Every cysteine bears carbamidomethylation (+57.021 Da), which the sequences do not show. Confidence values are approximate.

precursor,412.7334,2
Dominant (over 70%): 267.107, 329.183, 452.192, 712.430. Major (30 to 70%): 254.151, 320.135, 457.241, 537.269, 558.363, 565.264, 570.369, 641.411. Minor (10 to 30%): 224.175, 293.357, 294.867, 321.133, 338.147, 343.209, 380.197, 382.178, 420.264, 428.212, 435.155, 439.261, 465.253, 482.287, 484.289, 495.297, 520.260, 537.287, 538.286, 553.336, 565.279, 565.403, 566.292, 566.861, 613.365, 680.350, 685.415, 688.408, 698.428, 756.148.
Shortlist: {"HEANLLK": 0.95}
Modified residues: none | Chemical formula: C36H61N11O11 | Monoisotopic mass: 823.4552 Da | Precursor mass error: -3.6 ppm | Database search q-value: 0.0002 | Protein: Lipoprotein (CCNA_03167, A0A0H3CCJ3) | Position in protein: 70-76 | Organism: Caulobacter vibrioides | Neutral mass: 823.452 Da | Residues the ladder does not order: H1-E2, L6-K7
Peak labels:
ion	m/z
b2	267.107
b4	452.192
y5	558.363
b3-H2O	320.135
EANL internal	428.212
b5	565.279
b4-NH3	435.155
b3	338.147

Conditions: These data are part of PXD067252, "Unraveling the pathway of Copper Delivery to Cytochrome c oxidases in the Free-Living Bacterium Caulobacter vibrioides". Biological source: Caulobacter vibrioides NA1000. The sample: strain: NA1000; material: whole cells. Proteolysis: trypsin. Recorded on timsTOF Pro.